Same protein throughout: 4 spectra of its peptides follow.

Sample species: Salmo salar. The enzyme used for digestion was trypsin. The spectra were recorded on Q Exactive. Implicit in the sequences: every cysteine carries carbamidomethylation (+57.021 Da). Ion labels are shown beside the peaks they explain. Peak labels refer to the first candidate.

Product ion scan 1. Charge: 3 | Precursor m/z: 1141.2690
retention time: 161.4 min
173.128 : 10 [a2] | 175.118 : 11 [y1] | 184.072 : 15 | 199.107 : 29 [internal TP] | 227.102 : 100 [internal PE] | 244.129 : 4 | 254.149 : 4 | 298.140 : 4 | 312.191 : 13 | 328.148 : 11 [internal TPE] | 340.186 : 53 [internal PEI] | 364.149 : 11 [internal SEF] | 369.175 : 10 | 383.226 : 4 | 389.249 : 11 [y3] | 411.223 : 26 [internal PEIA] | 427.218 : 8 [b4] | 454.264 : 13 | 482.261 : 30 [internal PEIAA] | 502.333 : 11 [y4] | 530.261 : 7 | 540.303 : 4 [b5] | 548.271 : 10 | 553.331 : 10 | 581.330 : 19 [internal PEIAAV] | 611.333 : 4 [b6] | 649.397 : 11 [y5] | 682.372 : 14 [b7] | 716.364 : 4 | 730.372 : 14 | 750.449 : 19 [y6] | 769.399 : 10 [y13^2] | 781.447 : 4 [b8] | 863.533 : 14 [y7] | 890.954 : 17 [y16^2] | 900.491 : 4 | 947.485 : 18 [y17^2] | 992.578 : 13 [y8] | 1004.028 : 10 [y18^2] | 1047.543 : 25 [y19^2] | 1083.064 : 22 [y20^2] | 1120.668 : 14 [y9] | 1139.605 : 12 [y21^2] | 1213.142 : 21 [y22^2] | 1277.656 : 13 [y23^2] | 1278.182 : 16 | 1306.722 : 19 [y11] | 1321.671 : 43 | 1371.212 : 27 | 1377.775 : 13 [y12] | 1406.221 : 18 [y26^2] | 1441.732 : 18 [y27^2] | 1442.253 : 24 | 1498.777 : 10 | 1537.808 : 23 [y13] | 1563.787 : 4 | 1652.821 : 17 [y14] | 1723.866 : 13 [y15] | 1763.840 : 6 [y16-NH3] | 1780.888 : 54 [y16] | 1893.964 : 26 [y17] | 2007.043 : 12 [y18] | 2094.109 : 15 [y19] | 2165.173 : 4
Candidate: VTPEIAAVSEFLASLLGADCAGEKELTFLTLR
Probability: 0.99

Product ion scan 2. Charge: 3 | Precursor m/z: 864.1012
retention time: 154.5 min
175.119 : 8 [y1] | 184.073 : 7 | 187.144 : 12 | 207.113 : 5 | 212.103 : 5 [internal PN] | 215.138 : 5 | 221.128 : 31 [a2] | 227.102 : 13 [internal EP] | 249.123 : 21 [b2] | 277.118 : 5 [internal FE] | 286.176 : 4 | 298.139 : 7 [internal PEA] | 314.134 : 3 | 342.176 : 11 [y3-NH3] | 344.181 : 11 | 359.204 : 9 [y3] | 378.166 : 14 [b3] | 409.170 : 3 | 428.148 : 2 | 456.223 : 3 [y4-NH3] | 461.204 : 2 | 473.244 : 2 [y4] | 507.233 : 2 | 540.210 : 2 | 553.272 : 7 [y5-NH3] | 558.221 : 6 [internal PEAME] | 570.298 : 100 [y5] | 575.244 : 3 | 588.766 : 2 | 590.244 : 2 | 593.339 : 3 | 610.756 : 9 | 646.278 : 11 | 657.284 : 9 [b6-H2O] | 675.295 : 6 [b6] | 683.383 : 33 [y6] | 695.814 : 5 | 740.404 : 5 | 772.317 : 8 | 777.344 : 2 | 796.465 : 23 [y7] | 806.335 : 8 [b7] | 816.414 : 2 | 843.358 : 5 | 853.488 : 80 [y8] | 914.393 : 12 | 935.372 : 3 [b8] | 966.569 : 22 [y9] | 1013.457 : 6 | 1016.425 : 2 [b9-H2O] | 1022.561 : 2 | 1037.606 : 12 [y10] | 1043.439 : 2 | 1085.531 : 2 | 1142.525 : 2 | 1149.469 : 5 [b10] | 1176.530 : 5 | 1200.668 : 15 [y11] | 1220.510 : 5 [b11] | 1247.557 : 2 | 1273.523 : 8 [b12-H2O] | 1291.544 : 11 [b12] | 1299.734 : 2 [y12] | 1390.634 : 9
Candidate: TFEPEAMEVDAAVYALGLLPNPSR
Probability: 0.99

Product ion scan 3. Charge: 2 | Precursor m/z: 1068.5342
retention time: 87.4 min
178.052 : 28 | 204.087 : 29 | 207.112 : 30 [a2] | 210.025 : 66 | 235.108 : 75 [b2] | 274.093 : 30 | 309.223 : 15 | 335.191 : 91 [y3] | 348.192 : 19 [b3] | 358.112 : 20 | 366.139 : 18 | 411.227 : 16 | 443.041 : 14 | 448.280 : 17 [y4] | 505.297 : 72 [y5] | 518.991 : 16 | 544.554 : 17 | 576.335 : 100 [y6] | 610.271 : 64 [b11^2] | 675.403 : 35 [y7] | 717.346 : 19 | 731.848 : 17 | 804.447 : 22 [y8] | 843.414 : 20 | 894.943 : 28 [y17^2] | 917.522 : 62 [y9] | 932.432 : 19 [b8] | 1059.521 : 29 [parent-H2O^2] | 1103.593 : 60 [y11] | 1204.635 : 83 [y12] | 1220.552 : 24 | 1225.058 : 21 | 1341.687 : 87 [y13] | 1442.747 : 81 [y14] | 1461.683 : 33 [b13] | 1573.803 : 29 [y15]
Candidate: YALSQMTHTADLEVAGLSTK
Probability: 0.99

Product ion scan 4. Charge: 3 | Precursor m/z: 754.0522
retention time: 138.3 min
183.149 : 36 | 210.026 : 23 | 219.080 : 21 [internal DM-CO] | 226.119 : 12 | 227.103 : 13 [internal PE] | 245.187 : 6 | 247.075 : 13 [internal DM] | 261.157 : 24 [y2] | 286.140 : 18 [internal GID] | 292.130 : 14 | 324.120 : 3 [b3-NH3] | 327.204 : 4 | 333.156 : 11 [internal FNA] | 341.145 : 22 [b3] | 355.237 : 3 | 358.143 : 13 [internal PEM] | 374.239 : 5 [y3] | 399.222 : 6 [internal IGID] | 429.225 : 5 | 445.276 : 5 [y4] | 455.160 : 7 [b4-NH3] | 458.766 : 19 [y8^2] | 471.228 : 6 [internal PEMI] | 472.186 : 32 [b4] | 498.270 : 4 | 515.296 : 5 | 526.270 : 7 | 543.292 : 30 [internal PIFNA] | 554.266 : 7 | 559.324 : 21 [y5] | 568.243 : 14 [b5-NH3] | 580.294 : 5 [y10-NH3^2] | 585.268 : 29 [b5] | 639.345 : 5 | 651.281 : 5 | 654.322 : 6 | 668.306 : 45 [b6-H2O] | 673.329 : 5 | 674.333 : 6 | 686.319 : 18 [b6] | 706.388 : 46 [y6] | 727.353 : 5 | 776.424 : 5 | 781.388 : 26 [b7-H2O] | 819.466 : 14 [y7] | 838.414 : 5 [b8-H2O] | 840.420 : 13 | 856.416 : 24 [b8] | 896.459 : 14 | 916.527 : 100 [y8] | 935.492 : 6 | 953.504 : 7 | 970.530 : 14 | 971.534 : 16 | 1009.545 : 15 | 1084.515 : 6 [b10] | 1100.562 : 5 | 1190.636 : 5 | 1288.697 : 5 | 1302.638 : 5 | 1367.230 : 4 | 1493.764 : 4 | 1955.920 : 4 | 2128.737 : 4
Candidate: NPEMITIGIDMEPIFNAINK
Probability: 0.99

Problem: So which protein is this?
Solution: Apolipoprotein B-100 (LOC106571178, A0A1S3M854).